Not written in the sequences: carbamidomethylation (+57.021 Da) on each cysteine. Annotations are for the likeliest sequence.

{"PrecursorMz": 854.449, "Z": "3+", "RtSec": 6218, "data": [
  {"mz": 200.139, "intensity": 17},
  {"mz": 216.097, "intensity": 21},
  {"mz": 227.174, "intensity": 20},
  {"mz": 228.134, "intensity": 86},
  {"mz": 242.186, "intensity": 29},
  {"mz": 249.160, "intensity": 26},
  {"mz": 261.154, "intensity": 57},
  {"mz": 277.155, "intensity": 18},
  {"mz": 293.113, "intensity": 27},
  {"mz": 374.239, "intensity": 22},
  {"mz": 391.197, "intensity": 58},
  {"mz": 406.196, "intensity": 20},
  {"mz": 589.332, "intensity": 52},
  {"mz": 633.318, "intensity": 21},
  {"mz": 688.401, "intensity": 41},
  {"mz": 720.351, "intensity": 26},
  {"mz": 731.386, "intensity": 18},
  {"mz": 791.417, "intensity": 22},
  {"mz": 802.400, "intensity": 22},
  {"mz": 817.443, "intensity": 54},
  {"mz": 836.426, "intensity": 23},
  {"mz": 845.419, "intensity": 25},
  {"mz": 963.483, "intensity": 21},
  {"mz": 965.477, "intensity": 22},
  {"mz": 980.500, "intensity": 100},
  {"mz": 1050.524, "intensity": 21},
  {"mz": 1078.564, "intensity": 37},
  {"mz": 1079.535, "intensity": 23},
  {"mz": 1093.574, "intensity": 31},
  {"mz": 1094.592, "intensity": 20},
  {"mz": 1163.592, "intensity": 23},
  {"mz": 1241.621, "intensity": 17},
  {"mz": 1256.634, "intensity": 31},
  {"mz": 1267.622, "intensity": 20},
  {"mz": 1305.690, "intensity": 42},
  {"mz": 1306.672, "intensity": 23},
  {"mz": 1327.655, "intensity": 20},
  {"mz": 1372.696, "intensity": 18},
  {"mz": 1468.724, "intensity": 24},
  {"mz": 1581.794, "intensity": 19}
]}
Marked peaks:
m/z 261.154: y2+ +KN
m/z 374.239: y3+ +L
m/z 589.332: y5+ +SQ
m/z 688.401: y6+ +V
m/z 817.443: y7+ +E
m/z 980.500: y8+ +Y
m/z 1093.574: y9+ +L
m/z 1256.634: y10+ +Y
m/z 228.134: b2+ +LN
m/z 391.197: b3+ +Y
m/z 633.318: b5+ +IE
m/z 1050.524: b9+
m/z 1163.592: b10+ +L
m/z 1305.690: b12+ +AA
m/z 1468.724: b13+ +Y
m/z 791.417: b14++ +L
m/z 963.483: y8-NH3+
m/z 200.139: a2+
m/z 216.097: int(SQ)
m/z 242.186: int(LK)
m/z 249.160: int(YI-CO)
m/z 277.155: int(YI)
m/z 293.113: int(YE)
m/z 406.196: int(YIE)
Peptide candidates: {"LNYIEGTKMLAAYLYEVSQLKN": "99%"}
PTMs: none
Calculated mass: 2560.3247 Da
Share of listed intensity explained: 71%
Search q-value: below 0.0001
Source protein: Cytosolic non-specific dipeptidase (Cndp2, Q9D1A2)
Protein's organism: Mus musculus
Observed mass: 2560.325 Da

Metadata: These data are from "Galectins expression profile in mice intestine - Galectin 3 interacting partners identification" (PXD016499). Organism(s): Mus musculus. Protease for the digest: trypsin. These are HCD spectra.